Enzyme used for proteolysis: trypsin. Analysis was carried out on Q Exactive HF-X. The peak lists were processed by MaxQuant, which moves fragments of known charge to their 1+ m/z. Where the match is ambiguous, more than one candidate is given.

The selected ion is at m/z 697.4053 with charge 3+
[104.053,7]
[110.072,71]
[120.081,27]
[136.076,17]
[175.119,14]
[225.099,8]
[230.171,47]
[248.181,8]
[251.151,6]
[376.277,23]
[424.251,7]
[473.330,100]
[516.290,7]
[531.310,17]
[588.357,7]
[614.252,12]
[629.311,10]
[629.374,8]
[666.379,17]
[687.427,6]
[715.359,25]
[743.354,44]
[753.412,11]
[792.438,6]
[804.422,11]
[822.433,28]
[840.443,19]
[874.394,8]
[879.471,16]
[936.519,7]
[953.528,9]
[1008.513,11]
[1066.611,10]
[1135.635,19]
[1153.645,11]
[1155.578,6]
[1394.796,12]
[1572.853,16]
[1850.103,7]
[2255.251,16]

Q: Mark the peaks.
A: {"imm. H": 110.072, "internal-SH": 225.099, "tag ion": 230.171, "internal-HL": 251.151, "y(1)+": 376.277, "b(2)+": 424.251, "y(2)+": 473.330, "y(3)+": 588.357, "b(4)+": 666.379, "y(4)+": 687.427, "b(5)+": 753.412, "b(6)-H2O+": 822.433, "b(6)+": 840.443, "b(7)+": 953.528, "b(8)+": 1066.611, "b(9)-H2O+": 1135.635, "b(9)+": 1153.645}

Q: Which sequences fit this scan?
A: [TMT6plex]-GHLESSLLSHLVDPK[TMT6plex]
Chance of being right: 0.99
Other candidates: none in contention

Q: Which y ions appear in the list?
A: y1, y2, y3 and y4.